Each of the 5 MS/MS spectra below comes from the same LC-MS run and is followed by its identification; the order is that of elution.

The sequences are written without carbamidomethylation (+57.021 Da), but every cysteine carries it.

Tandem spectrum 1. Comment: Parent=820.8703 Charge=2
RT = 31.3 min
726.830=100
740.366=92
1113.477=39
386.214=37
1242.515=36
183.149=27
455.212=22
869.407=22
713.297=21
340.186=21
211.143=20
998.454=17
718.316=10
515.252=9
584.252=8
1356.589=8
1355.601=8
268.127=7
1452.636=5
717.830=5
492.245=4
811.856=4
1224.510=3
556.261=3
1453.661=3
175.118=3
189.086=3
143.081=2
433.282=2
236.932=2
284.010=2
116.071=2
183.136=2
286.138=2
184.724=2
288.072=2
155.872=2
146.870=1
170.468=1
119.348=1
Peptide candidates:
1. STPLEDEEPQEPNR: 99%
Matched intensity: 92%
Bond coverage: 10 of 13
Species: Homo sapiens
Matched peaks:
726.830=100 (y12(2+))
740.366=92 (y6)
1113.477=39 (y9)
386.214=37 (y3)
1242.515=36 (y10)
183.149=27 (internal PL-CO)
455.212=22 (internal PLED)
869.407=22 (y7)
713.297=21 (internal PLEDEE)
340.186=21 (internal PLE)
211.143=20 (internal PL)
998.454=17 (y8)
718.316=10 (y12-NH3(2+))
515.252=9 (y4)
584.252=8 (internal PLEDE)
1356.589=8 (?)
1355.601=8 (y11)
268.127=7 (b3-H2O)
1452.636=5 (?)
717.830=5 (y12-H2O(2+))
492.245=4 (?)
811.856=4 (precursor-H2O(2+))
1224.510=3 (y10-H2O)
556.261=3 (?)
1453.661=3 (?)
175.118=3 (y1)
189.086=3 (b2)
143.081=2 (?)
433.282=2 (?)
236.932=2 (?)
284.010=2 (?)
116.071=2 (?)
183.136=2 (?)
286.138=2 (b3)
184.724=2 (?)
288.072=2 (?)
155.872=2 (?)
146.870=1 (?)
170.468=1 (?)
119.348=1 (?)

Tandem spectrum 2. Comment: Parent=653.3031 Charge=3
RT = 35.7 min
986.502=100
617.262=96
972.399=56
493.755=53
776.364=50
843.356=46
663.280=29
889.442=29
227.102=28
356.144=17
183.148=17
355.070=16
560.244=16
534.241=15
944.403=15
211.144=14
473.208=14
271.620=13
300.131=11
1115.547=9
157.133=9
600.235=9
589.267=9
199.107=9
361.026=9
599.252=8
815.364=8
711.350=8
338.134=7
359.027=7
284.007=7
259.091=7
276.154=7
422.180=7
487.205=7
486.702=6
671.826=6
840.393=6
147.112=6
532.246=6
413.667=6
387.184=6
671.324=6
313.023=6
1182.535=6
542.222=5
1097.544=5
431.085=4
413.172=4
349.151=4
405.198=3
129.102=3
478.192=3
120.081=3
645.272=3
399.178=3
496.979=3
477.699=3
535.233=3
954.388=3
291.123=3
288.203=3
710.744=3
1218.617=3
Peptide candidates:
1. RDSNSGPEEPLLEEEEK: 99%
Matched intensity: 90%
Bond coverage: 12 of 16
Species: Homo sapiens
Matched peaks:
986.502=100 (y8)
617.262=96 (b6)
972.399=56 (b9)
493.755=53 (y8(2+))
776.364=50 (y6)
843.356=46 (b8)
663.280=29 (y5)
889.442=29 (y7)
227.102=28 (internal PE)
356.144=17 (internal PEE)
183.148=17 (internal PL-CO)
355.070=16 (?)
560.244=16 (b5)
534.241=15 (y4)
944.403=15 (a9)
211.144=14 (internal PL)
473.208=14 (b4)
271.620=13 (b5-H2O(2+))
300.131=11 (b6-H2O(2+))
1115.547=9 (y9)
157.133=9 (?)
600.235=9 (b6-NH3)
589.267=9 (a6)
199.107=9 (internal PE-CO)
361.026=9 (?)
599.252=8 (b6-H2O)
815.364=8 (a8)
711.350=8 (internal PLLEEE)
338.134=7 (internal PEE-H2O)
359.027=7 (?)
284.007=7 (?)
259.091=7 (internal EE)
276.154=7 (y2)
422.180=7 (b8(2+))
487.205=7 (b9(2+)+i)
486.702=6 (b9(2+))
671.826=6 (y11(2+)+i)
840.393=6 (?)
147.112=6 (y1)
532.246=6 (a5)
413.667=6 (b8-NH3(2+))
387.184=6 (y3-H2O)
671.324=6 (y11(2+))
313.023=6 (?)
1182.535=6 (b11)
542.222=5 (?)
1097.544=5 (y9-H2O)
431.085=4 (?)
413.172=4 (b8-H2O(2+))
349.151=4 (b7-NH3(2+))
405.198=3 (y3)
129.102=3 (y1-H2O)
478.192=3 (b9-NH3(2+))
120.081=3 (?)
645.272=3 (y5-H2O)
399.178=3 (?)
496.979=3 (?)
477.699=3 (b9-H2O(2+))
535.233=3 (b10(2+))
954.388=3 (b9-H2O)
291.123=3 (?)
288.203=3 (?)
710.744=3 (?)
1218.617=3 (?)

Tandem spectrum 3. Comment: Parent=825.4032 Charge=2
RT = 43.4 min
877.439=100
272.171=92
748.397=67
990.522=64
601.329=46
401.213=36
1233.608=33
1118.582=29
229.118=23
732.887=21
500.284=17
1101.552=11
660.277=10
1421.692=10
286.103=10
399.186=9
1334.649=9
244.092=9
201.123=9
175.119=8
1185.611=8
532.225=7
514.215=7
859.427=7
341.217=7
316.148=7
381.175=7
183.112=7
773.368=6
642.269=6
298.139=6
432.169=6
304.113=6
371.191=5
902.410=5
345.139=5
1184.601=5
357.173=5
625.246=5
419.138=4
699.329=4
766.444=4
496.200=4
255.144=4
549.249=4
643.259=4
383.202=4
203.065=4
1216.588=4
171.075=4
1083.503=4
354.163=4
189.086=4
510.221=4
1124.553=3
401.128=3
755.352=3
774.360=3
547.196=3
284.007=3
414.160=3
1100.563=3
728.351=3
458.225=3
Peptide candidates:
1. LDSTDQLEFTVEPR: 99%
Matched intensity: 87%
Bond coverage: 12 of 13
Species: Homo sapiens
Matched peaks:
877.439=100 (y7)
272.171=92 (y2)
748.397=67 (y6)
990.522=64 (y8)
601.329=46 (y5)
401.213=36 (y3)
1233.608=33 (y10)
1118.582=29 (y9)
229.118=23 (b2)
732.887=21 (?)
500.284=17 (y4)
1101.552=11 (y9-NH3)
660.277=10 (b6)
1421.692=10 (y12)
286.103=10 (internal DST-H2O)
399.186=9 (b4-H2O)
1334.649=9 (y11)
244.092=9 (internal DQ)
201.123=9 (a2)
175.119=8 (y1)
1185.611=8 (?)
532.225=7 (b5)
514.215=7 (b5-H2O)
859.427=7 (y7-H2O)
341.217=7 (?)
316.148=7 (b3)
381.175=7 (?)
183.112=7 (?)
773.368=6 (b7)
642.269=6 (b6-H2O)
298.139=6 (b3-H2O)
432.169=6 (internal STDQ)
304.113=6 (internal DST)
371.191=5 (internal QLE)
902.410=5 (b8)
345.139=5 (internal TDQ)
1184.601=5 (?)
357.173=5 (internal DQL)
625.246=5 (?)
419.138=4 (internal DSTD)
699.329=4 (?)
766.444=4 (?)
496.200=4 (?)
255.144=4 (y2-NH3)
549.249=4 (?)
643.259=4 (b6-NH3)
383.202=4 (y3-H2O)
203.065=4 (internal DS)
1216.588=4 (y10-NH3)
171.075=4 (internal ST-H2O)
1083.503=4 (?)
354.163=4 (?)
189.086=4 (internal ST)
510.221=4 (?)
1124.553=3 (?)
401.128=3 (?)
755.352=3 (b7-H2O)
774.360=3 (?)
547.196=3 (?)
284.007=3 (?)
414.160=3 (?)
1100.563=3 (y9-H2O)
728.351=3 (?)
458.225=3 (internal TDQL)

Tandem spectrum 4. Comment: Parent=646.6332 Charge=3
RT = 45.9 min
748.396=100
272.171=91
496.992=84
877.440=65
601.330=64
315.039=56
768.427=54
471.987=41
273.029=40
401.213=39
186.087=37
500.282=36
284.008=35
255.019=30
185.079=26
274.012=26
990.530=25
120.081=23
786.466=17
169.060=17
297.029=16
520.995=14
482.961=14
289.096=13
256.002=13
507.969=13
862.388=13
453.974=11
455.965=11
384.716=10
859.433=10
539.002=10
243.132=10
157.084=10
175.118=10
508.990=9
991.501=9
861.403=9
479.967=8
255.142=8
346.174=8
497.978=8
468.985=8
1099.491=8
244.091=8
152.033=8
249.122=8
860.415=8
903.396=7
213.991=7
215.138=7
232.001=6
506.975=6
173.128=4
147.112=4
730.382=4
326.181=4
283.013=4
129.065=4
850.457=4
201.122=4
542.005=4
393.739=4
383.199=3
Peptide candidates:
1. QCLDSTDQLEFTVEPR: 99%
Matched intensity: 39%
Bond coverage: 9 of 15
Species: Homo sapiens
Matched peaks:
748.396=100 (y6)
272.171=91 (y2)
496.992=84 (?)
877.440=65 (y7)
601.330=64 (y5)
315.039=56 (?)
768.427=54 (?)
471.987=41 (?)
273.029=40 (?)
401.213=39 (y3)
186.087=37 (?)
500.282=36 (y4)
284.008=35 (?)
255.019=30 (?)
185.079=26 (?)
274.012=26 (?)
990.530=25 (y8)
120.081=23 (Imm-F)
786.466=17 (?)
169.060=17 (?)
297.029=16 (?)
520.995=14 (?)
482.961=14 (?)
289.096=13 (b2)
256.002=13 (?)
507.969=13 (?)
862.388=13 (?)
453.974=11 (?)
455.965=11 (?)
384.716=10 (?)
859.433=10 (y7-H2O)
539.002=10 (?)
243.132=10 (?)
157.084=10 (?)
175.118=10 (y1)
508.990=9 (?)
991.501=9 (?)
861.403=9 (?)
479.967=8 (?)
255.142=8 (y2-NH3)
346.174=8 (?)
497.978=8 (?)
468.985=8 (?)
1099.491=8 (?)
244.091=8 (?)
152.033=8 (?)
249.122=8 (?)
860.415=8 (y7-NH3)
903.396=7 (?)
213.991=7 (?)
215.138=7 (?)
232.001=6 (?)
506.975=6 (?)
173.128=4 (?)
147.112=4 (?)
730.382=4 (y6-H2O)
326.181=4 (?)
283.013=4 (?)
129.065=4 (?)
850.457=4 (?)
201.122=4 (?)
542.005=4 (?)
393.739=4 (?)
383.199=3 (y3-H2O)

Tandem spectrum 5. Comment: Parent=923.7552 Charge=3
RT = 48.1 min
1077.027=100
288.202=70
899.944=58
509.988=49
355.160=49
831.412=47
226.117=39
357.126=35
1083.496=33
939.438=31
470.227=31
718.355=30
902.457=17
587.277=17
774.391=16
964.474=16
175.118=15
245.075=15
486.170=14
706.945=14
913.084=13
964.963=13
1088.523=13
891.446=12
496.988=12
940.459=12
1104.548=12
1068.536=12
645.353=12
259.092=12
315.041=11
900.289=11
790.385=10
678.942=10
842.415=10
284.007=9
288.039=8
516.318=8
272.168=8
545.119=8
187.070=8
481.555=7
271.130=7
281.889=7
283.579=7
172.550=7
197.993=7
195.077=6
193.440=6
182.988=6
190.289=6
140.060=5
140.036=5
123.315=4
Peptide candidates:
1. LEDEEPQEPNRLETGEAGEELDLR as its M+1 isotope: 85%
Matched intensity: 44%
Bond coverage: 11 of 23
Species: Homo sapiens
Matched peaks:
1077.027=100 (y19(2+))
288.202=70 (y2)
899.944=58 (y16(2+))
509.988=49 (?)
355.160=49 (internal EPQ)
831.412=47 (y7)
226.117=39 (?)
357.126=35 (?)
1083.496=33 (?)
939.438=31 (?)
470.227=31 (?)
718.355=30 (?)
902.457=17 (y8)
587.277=17 (?)
774.391=16 (y6)
964.474=16 (y17(2+))
175.118=15 (y1)
245.075=15 (?)
486.170=14 (?)
706.945=14 (?)
913.084=13 (?)
964.963=13 (?)
1088.523=13 (y10)
891.446=12 (y16-NH3(2+))
496.988=12 (?)
940.459=12 (?)
1104.548=12 (?)
1068.536=12 (?)
645.353=12 (y5)
259.092=12 (?)
315.041=11 (?)
900.289=11 (?)
790.385=10 (?)
678.942=10 (?)
842.415=10 (y15-H2O(2+))
284.007=9 (?)
288.039=8 (?)
516.318=8 (y4)
272.168=8 (?)
545.119=8 (?)
187.070=8 (?)
481.555=7 (?)
271.130=7 (?)
281.889=7 (?)
283.579=7 (?)
172.550=7 (?)
197.993=7 (?)
195.077=6 (?)
193.440=6 (?)
182.988=6 (?)
190.289=6 (?)
140.060=5 (?)
140.036=5 (?)
123.315=4 (?)

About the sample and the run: Organism(s): Homo sapiens. Fragmentation | HCD.